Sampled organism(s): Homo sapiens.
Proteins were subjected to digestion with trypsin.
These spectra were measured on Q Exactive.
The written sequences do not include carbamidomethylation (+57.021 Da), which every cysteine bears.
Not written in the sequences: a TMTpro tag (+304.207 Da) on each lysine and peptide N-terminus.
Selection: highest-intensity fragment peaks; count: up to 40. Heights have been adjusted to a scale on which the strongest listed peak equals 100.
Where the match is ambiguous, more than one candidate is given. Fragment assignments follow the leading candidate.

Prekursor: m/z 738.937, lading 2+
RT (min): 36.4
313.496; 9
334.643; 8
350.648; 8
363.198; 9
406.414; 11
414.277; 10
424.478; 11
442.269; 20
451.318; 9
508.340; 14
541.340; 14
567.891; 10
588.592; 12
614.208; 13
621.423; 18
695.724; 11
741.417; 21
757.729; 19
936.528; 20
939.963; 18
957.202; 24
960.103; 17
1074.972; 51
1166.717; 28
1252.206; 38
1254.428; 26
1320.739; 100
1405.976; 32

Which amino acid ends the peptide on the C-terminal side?
The residue is lysine (K).

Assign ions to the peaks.
414.277 = a1, 442.269 = b1, 451.318 = y1, 508.340 = y2, 541.340 = b2, 621.423 = y3, 741.417 = b4, 936.528 = y6

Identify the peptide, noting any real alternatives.
HVAEDLGK (confident)

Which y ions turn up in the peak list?
y1, y2, y3 and y6.

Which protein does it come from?
Trifunctional enzyme subunit alpha, mitochondrial (HADHA, P40939), residues 598 to 605.